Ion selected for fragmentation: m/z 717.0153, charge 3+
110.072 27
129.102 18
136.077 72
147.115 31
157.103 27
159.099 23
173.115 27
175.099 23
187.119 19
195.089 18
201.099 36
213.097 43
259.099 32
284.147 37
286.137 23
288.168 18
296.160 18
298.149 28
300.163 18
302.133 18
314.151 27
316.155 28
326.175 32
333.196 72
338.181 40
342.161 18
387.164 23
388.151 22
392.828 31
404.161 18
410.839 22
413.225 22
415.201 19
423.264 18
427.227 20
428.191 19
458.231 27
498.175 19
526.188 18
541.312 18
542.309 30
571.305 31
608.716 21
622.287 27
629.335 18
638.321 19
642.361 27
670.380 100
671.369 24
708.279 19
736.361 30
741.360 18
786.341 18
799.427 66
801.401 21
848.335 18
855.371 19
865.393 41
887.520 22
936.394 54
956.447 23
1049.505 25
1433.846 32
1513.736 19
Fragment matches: 147.115 y1; 333.196 y2; 622.287 y5; 936.394 y8; 1049.505 y9; 571.305 b5; 670.380 b6; 799.427 b7; 129.102 y1-H2O; 848.335 y7-NH3; 427.227 b8-NH3++
Assignment: KEELAVEAETLAENSSDWK
P(correct): 90%
Modified residues: none | Chemical formula: C92H145N23O36 | Calculated monoisotopic mass: 2148.0223 Da | Precursor mass error: +0.8 ppm | Explained intensity: 26% | Cleavages seen: 8 of 18 | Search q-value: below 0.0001 | Protein's organism: Corynebacterium glutamicum | Precursor neutral mass: 2148.024 Da | Stretches of unproven order: K1-A5, A8-T10, A12-N14, S15-D17

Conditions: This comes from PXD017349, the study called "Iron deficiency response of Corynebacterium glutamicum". The specimen is from Corynebacterium glutamicum ATCC 13032. Recorded for this sample: strain: ATCC 13032; genotype: wild type; material: cells; medium: glucose minimal medium; time: late exponential phase; treatment: regular iron; dose: 36 µM iron. The protease used was trypsin. The measurements were made on TripleTOF 6600.